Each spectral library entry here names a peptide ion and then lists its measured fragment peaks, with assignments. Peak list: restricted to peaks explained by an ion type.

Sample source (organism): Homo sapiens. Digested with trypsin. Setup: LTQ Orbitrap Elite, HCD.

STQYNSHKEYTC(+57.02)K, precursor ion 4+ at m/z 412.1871
[101.071,0.33] = Q immonium
[110.072,0.42] = H immonium
[129.102,0.97] = y1-H2O
[130.086,0.21] = y1-NH3
[136.076,1.00] = Y immonium
[147.113,0.36] = y1
[161.092,0.66] = a2
[189.087,0.17] = b2
[307.142,0.45] = y2
[483.230,0.18] = y7^2
[526.743,0.42] = y8^2
[571.250,0.26] = y4
[583.766,0.30] = y9^2
[665.295,0.34] = y10^2
[700.294,0.29] = y5
[828.389,0.17] = y6
Confidence: 0.99

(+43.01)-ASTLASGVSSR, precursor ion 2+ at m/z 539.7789
[115.051,0.20] = b1
[175.119,0.06] = y1
[184.071,0.06] = b2-H2O
[187.144,0.06] = TL-CO internal
[202.082,0.04] = b2
[215.140,0.04] = TL internal
[285.119,0.59] = b3-H2O
[303.130,0.14] = b3
[332.157,0.04] = y3-NH3
[349.183,0.09] = y3
[398.204,0.25] = b4-H2O
[416.214,0.12] = b4
[448.252,0.08] = y4
[487.252,0.05] = b5
[505.273,0.24] = y5
[592.305,0.52] = y6
[645.328,0.05] = y7-H2O
[663.342,1.00] = y7
[776.427,0.26] = y8
[877.468,0.06] = y9
Confidence: 0.90

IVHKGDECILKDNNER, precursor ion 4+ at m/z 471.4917
[102.055,0.18] = E immonium
[110.072,0.87] = H immonium
[175.120,0.43] = y1
[185.165,0.94] = a2
[213.160,0.18] = b2
[237.135,0.44] = VH internal
[266.161,0.24] = HK internal
[388.189,0.31] = y6^2
[444.732,0.27] = y7^2
[532.246,0.38] = y4
[552.777,0.14] = y9^2
[557.602,1.00] = y14^3
[590.621,0.21] = y15^3
[647.275,0.89] = y5
[703.323,0.52] = y12^2
[767.370,0.61] = y13^2
[775.369,0.62] = y6
[888.452,0.31] = y7
Confidence: 0.99